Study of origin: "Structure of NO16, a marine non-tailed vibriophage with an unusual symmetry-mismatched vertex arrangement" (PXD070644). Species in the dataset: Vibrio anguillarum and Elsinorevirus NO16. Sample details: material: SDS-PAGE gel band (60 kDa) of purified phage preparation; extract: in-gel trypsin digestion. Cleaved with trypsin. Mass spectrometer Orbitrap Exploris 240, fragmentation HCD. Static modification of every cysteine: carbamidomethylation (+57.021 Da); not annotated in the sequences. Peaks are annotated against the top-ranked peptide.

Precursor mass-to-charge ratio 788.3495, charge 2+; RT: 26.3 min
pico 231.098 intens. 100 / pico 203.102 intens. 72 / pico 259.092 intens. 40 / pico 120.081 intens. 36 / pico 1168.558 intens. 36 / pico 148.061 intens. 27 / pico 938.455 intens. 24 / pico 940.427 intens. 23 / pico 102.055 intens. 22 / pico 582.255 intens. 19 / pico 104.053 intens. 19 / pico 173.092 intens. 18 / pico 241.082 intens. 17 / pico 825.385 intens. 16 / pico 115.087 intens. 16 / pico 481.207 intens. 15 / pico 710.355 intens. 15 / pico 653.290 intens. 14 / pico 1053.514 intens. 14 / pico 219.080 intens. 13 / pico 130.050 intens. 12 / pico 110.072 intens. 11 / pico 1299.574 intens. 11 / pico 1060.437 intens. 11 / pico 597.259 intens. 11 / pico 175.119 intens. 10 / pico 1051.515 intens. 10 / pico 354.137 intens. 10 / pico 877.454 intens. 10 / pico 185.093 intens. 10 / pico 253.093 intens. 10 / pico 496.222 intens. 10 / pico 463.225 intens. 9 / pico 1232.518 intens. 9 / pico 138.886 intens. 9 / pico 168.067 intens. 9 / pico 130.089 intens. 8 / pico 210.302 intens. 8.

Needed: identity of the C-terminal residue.
It is glutamate (E).

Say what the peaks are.
148.061 is y(1) +E; 1060.437 is y(9); 1232.518 is y(11) +TA; 231.098 is b(2) +TE; 940.427 is b(9); 1053.514 is b(10) +I; 1168.558 is b(11) +D; 1299.574 is b(12) +M; 130.050 is y(1)-H2O; 259.092 is y(2)-H2O; 203.102 is a(2); 173.092 is int. TA; 253.093 is int. HD; 481.207 is int. HDID; 102.055 is E immonium; 104.053 is M immonium; 110.072 is H immonium

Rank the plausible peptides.
TEITAATHDIDMEE (confidence 0.99)

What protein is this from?
DNA gyrase subunit A (gyrA, A0ABR9Z2P9, Vibrio anguillarum), residues 518 to 531.

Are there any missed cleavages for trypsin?
The peptide contains none.